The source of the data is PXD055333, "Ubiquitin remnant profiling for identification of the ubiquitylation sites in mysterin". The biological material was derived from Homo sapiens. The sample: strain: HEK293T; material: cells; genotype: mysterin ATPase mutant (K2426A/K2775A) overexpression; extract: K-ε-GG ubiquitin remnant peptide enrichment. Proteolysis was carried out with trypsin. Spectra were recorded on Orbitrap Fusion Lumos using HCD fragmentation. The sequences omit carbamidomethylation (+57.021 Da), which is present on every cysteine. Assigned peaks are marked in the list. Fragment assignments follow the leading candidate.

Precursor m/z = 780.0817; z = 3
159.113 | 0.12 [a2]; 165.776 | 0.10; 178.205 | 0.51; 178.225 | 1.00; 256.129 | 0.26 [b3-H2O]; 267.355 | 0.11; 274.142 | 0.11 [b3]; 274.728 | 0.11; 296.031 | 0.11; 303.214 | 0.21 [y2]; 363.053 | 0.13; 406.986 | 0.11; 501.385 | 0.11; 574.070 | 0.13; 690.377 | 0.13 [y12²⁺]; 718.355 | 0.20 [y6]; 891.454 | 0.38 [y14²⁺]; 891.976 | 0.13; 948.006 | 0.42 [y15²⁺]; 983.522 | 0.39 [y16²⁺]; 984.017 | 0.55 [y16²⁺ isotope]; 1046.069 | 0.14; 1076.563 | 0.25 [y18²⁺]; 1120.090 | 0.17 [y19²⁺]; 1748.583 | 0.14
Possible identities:
1. VSSVALCK[+114.0429]LLQHGINADDKR, 0.90
Mods: a diglycine remnant of ubiquitin on K8
Elemental formula: C98H168N32O32S
Calculated mass: 2337.2223 Da
Explained intensity: 53%
Bond coverage: 9 of 19
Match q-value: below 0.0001
From protein: Importin-9 (IPO9, Q96P70)
Order not fixed by the main ion series: C7-K8, L9-I14, N15-D18, K19-R20